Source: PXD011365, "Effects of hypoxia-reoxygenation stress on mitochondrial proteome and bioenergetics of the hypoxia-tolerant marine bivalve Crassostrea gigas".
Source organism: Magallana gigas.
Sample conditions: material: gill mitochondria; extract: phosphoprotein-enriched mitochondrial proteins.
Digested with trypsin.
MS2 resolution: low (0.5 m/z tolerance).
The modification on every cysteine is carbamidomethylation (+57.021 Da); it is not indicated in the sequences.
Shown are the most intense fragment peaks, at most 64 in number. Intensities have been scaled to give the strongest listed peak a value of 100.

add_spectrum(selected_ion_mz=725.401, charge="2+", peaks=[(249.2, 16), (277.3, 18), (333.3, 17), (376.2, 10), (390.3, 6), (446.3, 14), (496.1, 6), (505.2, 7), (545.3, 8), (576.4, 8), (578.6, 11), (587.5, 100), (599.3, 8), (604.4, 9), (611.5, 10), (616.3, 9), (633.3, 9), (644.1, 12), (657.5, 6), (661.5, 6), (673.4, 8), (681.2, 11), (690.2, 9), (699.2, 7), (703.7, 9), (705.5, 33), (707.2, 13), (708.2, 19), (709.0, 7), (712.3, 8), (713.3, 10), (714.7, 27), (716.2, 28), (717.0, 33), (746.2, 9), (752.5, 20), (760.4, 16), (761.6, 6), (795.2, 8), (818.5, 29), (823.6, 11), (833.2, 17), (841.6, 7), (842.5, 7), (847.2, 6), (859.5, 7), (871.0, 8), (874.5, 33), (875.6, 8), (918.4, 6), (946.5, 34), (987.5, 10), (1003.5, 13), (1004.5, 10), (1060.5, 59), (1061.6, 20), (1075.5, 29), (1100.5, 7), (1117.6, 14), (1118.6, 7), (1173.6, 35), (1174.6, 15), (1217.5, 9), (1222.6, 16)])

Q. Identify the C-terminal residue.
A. K, lysine.

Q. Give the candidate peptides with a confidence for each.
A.
1. YLLGENSQVLSVK | 0.99

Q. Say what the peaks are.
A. 249.2 = a2, 277.3 = b2, 333.3 = y3, 390.3 = b3, 446.3 = y4, 545.3 = y5, 576.4 = b5, 587.5 = y11^2+, 644.1 = y12^2+, 690.2 = b6, 760.4 = y7, 761.6 = y7 M+1, 874.5 = y8, 875.6 = y8 M+1, 987.5 = b9-NH3, 1003.5 = y9, 1060.5 = y10, 1061.6 = y10 M+1, 1100.5 = b10-NH3, 1117.6 = b10, 1118.6 = b10 M+1, 1173.6 = y11, 1174.6 = y11 M+1

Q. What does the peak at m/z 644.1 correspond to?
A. The peak at m/z 644.1 is y12^2+: the last 12 residues (LLGENSQVLSVK), charge 2+.

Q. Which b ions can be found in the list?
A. b2, b3, b5, b6 and b10.